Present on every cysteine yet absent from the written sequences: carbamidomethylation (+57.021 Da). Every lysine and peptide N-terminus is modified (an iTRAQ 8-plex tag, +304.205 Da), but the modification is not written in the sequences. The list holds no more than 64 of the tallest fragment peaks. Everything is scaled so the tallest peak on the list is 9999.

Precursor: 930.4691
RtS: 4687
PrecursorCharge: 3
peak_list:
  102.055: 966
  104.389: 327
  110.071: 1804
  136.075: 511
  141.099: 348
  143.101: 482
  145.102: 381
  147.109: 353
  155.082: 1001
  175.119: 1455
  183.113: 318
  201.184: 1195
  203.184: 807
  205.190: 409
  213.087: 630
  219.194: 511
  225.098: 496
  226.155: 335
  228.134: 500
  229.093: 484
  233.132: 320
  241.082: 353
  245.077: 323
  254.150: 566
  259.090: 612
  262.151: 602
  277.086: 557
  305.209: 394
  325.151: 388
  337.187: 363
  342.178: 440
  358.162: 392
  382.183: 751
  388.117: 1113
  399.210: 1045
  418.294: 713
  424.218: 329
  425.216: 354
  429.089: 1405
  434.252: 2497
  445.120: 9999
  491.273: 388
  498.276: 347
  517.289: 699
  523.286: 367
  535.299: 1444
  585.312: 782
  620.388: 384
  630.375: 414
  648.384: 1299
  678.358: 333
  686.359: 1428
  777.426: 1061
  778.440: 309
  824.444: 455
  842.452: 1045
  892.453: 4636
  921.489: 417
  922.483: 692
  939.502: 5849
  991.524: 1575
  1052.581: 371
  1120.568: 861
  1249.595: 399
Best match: ETIEDVEEM[Oxidation]LNNLPGVTSVHSR
P(correct): 99%
Mass error: -0.0 ppm
Order not fixed by the main ion series: M9-N12, G15-V16
Fragment matches:
immonium E	102.055
immonium H	110.071
int(PG)	155.082
y_1	175.119
int(HS)	225.098
int(LN)	228.134
int(NN)	229.093
int(EE-18)	241.082
int(ED)	245.077
int(PGV)	254.150
int(EE)	259.090
y_2	262.151
int(EM[Oxidation])	277.086
intact tag	305.209
int(LNN)	342.178
int(IED)	358.162
y_3-17	382.183
y_3	399.210
int(TSVH)	425.216
b_1	434.252
y_4	498.276
b_2-18	517.289
b_2	535.299
y_5	585.312
a_3	620.388
b_3-18	630.375
b_3	648.384
y_6	686.359
b_4	777.426
b_4 M+1	778.440
y_8-18	824.444
y_8	842.452
b_5	892.453
y_9-18	921.489
y_9-17	922.483
y_9	939.502
b_6	991.524
y_10	1052.581
b_7	1120.568
b_8	1249.595

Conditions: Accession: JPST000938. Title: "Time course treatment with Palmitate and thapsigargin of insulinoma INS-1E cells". Species: Rattus rattus. Recorded for this sample: material: INS-1E insulinoma cells; strain: INS-1E. The enzyme used for digestion was trypsin. MS/MS on LTQ Orbitrap Velos, fragmentation by HCD.